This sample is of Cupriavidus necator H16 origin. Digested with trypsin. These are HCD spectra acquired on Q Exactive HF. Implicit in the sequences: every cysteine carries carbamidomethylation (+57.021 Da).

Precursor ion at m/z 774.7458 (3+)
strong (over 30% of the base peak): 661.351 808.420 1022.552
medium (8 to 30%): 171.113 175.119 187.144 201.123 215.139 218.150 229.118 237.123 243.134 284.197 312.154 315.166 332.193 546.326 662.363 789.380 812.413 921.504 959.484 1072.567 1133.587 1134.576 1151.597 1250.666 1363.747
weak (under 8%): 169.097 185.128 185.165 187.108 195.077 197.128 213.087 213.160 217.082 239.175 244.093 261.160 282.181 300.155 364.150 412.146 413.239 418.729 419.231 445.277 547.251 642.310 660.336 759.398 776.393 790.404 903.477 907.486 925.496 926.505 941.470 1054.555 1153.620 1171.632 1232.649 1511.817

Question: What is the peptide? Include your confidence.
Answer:
#1 GLLEGGADVFLVETIFDTLNAK 99%

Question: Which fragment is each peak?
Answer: y2 218.150, y3 332.193, y4 445.277, y5 546.326, y6 661.351, y7 808.420, y8 921.504, y9 1022.552, y10 1151.597, y11 1250.666, y12 1363.747, b2 171.113, b3 284.197, b4 413.239, b9 812.413, b10 959.484, b11 1072.567, b12 1171.632, y2-NH3 201.123, y3-NH3 315.166, y7-H2O 790.404, y10-H2O 1133.587, y10-NH3 1134.576, y11-H2O 1232.649, b10-H2O 941.470, b11-H2O 1054.555, b12-H2O 1153.620, internal LV-CO 185.165, internal TI-CO 187.144, internal TI-H2O 197.128, internal LV 213.160, internal TI 215.139, internal DT 217.082, internal VE 229.118, internal LE 243.134, internal EGG 244.093, internal FL 261.160, internal LEG 300.155, internal FDT 364.150

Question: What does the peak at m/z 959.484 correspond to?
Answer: Identity of m/z 959.484: b10 - the first 10 residues (GLLEGGADVF), charge 1+.

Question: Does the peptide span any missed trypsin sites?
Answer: Zero.

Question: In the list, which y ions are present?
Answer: y2, y3, y4, y5, y6, y7, y8, y9, y10, y11 and y12.